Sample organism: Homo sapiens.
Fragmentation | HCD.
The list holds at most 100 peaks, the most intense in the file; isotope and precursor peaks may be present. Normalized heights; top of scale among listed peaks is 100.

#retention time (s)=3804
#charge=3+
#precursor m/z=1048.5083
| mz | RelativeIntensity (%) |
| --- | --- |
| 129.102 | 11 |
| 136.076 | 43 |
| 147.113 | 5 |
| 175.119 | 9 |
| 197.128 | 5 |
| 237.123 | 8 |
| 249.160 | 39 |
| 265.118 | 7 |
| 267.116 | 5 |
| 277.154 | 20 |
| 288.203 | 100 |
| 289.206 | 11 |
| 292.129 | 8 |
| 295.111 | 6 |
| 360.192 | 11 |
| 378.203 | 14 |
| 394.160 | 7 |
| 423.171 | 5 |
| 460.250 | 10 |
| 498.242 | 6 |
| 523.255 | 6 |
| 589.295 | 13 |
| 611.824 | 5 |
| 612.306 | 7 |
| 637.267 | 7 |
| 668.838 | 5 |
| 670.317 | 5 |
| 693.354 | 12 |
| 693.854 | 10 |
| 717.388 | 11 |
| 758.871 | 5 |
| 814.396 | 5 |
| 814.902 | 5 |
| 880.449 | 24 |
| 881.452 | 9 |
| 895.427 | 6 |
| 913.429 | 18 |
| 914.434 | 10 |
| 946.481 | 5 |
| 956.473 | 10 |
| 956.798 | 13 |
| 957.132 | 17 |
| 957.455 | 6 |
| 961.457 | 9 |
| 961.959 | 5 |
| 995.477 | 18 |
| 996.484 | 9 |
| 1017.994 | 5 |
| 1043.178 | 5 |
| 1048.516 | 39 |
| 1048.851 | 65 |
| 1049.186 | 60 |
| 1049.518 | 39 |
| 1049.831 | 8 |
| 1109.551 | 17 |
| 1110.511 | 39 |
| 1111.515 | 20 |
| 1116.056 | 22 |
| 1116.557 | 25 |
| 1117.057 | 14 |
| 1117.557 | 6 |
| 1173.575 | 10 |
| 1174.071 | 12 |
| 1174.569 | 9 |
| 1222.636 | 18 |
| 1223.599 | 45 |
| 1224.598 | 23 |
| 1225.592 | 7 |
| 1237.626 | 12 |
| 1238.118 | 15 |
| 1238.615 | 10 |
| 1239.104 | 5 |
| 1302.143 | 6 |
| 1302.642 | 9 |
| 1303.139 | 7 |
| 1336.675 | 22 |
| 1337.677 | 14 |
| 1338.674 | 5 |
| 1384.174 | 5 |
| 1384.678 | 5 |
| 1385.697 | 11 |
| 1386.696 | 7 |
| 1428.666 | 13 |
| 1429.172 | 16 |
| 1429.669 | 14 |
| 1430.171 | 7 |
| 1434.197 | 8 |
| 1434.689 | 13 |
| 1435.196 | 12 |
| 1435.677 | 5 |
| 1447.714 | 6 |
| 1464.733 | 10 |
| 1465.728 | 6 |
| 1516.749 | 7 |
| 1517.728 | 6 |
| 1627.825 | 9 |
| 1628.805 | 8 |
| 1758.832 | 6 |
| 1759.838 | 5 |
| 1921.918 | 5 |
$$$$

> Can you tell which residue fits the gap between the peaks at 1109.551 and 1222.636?
For a gap of 113.085, the match is leucine or isoleucine (L/I), with residue mass 113.084.

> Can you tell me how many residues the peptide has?
The peptide has 25 residues.

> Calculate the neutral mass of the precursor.
Evaluating 3 × (m/z − 1.00728) gives 3142.503 Da.

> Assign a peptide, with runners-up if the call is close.
YITYEKDPVLYMYQLLDDYKEGDLR
Posterior probability: 90%

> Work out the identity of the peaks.
136.076: imm. Y; 175.119: y1; 197.128: int PV; 237.123: int TY-CO; 249.160: a2; 265.118: int TY; 267.116: int YM-CO; 277.154: b2; 288.203: y2; 289.206: y2 isotope; 292.129: int YQ; 295.111: int YM; 360.192: b3-H2O; 378.203: b3; 394.160: int TYE; 423.171: int MYQ; 460.250: y4; 498.242: y8^2+; 523.255: b4-H2O; 589.295: y5; 611.824: b10^2+; 612.306: y10^2+; 668.838: y11^2+; 670.317: b5; 693.354: b11^2+; 693.854: b11^2+ isotope; 717.388: y6; 758.871: b12^2+; 814.396: y13^2+; 814.902: y13^2+ isotope; 880.449: y7; 881.452: y7 isotope; 895.427: b7-H2O; 913.429: b7; 914.434: b7 isotope; 961.457: y15^2+; 961.959: y15^2+ isotope; 995.477: y8; 996.484: y8 isotope; 1017.994: y16^2+; 1048.516: precursor^3+; 1048.851: precursor^3+ isotope; 1049.186: precursor^3+ 2nd isotope; 1049.518: precursor^3+ 3rd isotope; 1109.551: b9; 1110.511: y9; 1111.515: y9 isotope; 1116.056: y18^2+; 1116.557: y18^2+ isotope; 1117.057: y18^2+ 2nd isotope; 1117.557: y18^2+ 3rd isotope; 1173.575: y19^2+; 1174.071: y19^2+ isotope; 1174.569: y19^2+ 2nd isotope; 1222.636: b10; 1223.599: y10; 1224.598: y10 isotope; 1225.592: y10 2nd isotope; 1237.626: y20^2+; 1238.118: y20^2+ isotope; 1238.615: y20^2+ 2nd isotope; 1302.143: y21^2+; 1302.642: y21^2+ isotope; 1303.139: y21^2+ 2nd isotope; 1336.675: y11; 1337.677: y11 isotope; 1338.674: y11 2nd isotope; 1385.697: b11; 1386.696: b11 isotope; 1428.666: b23^2+; 1429.172: b23^2+ isotope; 1429.669: b23^2+ 2nd isotope; 1430.171: b23^2+ 3rd isotope; 1434.197: y23^2+; 1434.689: y23^2+ isotope; 1435.196: y23^2+ 2nd isotope; 1447.714: y12-NH3; 1464.733: y12; 1465.728: y12 isotope; 1516.749: b12; 1627.825: y13; 1758.832: y14; 1759.838: y14 isotope; 1921.918: y15

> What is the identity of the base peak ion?
m/z 288.203 is due to y2, that is, the last 2 residues (LR), charge 1+.